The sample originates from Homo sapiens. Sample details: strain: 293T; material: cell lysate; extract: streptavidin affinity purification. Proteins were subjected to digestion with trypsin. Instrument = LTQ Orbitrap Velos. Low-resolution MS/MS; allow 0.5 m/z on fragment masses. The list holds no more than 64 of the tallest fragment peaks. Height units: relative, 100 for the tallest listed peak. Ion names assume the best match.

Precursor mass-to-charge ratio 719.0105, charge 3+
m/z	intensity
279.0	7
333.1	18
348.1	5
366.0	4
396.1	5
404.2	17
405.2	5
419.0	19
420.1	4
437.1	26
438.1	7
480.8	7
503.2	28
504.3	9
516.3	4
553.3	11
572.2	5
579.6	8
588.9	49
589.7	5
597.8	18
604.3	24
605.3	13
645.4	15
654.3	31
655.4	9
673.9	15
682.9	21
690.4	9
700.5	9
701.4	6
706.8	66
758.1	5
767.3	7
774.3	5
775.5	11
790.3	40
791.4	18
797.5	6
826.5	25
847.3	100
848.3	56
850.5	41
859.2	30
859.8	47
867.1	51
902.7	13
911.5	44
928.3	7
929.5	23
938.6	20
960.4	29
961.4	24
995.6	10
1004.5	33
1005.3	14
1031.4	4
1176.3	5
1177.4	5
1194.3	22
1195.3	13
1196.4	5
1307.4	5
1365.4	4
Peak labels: 279.0 (b2); 333.1 (y2); 348.1 (b3-H2O); 366.0 (b3); 404.2 (y3); 405.2 (y3 M+1); 419.0 (b4-H2O); 420.1 (b4-H2O M+1); 437.1 (b4); 438.1 (b4 M+1); 480.8 (y8^2+); 503.2 (y4); 504.3 (y4 M+1); 516.3 (y9^2+); 553.3 (b12-H2O^2+); 588.9 (b13-H2O^2+); 597.8 (b13^2+); 604.3 (y5); 645.4 (b14-H2O^2+); 654.3 (b14^2+); 673.9 (b15-H2O^2+); 682.9 (b15^2+); 775.5 (y15^2+); 790.3 (y6); 791.4 (y6 M+1); 826.5 (b17^2+); 847.3 (y7); 848.3 (y7 M+1); 850.5 (y17-H2O^2+); 859.8 (y17^2+); 867.1 (b18-H2O^2+); 911.5 (b19^2+); 929.5 (y19-H2O^2+); 938.6 (y19^2+); 960.4 (y8); 1004.5 (b20^2+); 1031.4 (y9); 1176.3 (b13-H2O); 1194.3 (b13); 1195.3 (b13 M+1); 1307.4 (b14)
Assignment: YDSAPATDGSGTALGWTVAWK as its M+1 isotope (90%)
Formula: C97H140N24O32
Calculated mass: 2153.0065 Da
Residues the ladder does not order: Y1-D2, P5-A6, T7-T12